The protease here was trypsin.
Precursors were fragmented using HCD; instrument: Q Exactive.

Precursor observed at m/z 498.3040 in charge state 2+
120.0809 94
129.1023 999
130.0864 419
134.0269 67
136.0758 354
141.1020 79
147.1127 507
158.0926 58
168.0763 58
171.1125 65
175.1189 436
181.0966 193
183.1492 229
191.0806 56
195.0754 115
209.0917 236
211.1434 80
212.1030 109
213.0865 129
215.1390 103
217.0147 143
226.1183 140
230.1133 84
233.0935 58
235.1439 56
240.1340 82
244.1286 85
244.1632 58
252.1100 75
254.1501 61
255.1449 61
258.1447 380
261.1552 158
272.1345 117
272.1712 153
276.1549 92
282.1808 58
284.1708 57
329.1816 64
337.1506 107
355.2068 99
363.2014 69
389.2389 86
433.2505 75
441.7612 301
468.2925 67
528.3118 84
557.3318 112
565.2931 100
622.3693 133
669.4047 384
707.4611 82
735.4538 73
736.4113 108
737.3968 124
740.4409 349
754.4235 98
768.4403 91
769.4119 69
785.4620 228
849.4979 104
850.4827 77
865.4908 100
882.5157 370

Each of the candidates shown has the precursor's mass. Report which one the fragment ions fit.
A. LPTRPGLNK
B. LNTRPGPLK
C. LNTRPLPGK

LPTRPGLNK, listed as A. The b and y ion matches total 11 for A, 6 for B and 5 for C.

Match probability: 0.99
Peak annotations: 147.11 (y1); 261.16 (y2); 528.31 (y5); 785.46 (y7); 882.52 (y8); 441.76 (y8 2+); 211.14 (b2); 468.29 (b4); 622.37 (b6); 735.45 (b7); 849.50 (b8); 129.10 (y1-H2O); 130.09 (y1-NH3); 244.13 (y2-NH3); 768.44 (y7-NH3); 865.49 (y8-NH3); 433.25 (y8-NH3 2+); 183.15 (a2); 707.46 (a7); 355.21 (internal PTR)